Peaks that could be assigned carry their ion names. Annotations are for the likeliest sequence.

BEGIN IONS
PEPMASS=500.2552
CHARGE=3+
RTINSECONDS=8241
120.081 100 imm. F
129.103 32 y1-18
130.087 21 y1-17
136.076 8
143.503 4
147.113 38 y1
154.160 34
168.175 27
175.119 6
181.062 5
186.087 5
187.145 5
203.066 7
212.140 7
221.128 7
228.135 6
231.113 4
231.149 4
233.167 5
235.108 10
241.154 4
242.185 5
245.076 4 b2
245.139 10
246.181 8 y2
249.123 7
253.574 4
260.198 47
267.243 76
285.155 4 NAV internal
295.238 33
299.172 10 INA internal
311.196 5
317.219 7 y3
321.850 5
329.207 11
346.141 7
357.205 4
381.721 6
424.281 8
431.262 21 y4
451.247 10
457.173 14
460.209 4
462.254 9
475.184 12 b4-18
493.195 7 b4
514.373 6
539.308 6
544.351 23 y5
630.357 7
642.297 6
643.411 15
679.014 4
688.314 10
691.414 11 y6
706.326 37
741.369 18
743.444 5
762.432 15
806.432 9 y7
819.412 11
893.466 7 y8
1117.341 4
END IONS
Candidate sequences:
1. EDFTLSDFINAVK | 99%
Modifications: none
Theoretical neutral mass: 1497.7351 Da
Precursor mass error: +5.8 ppm
Explained intensity: 36%
Cleavages seen: 10 of 12
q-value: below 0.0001

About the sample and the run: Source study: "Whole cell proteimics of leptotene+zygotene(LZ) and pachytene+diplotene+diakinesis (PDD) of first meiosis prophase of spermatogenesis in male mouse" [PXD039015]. The sample originates from Mus musculus. Digestion of the proteins employed trypsin. Instrument: Q Exactive Plus, HCD.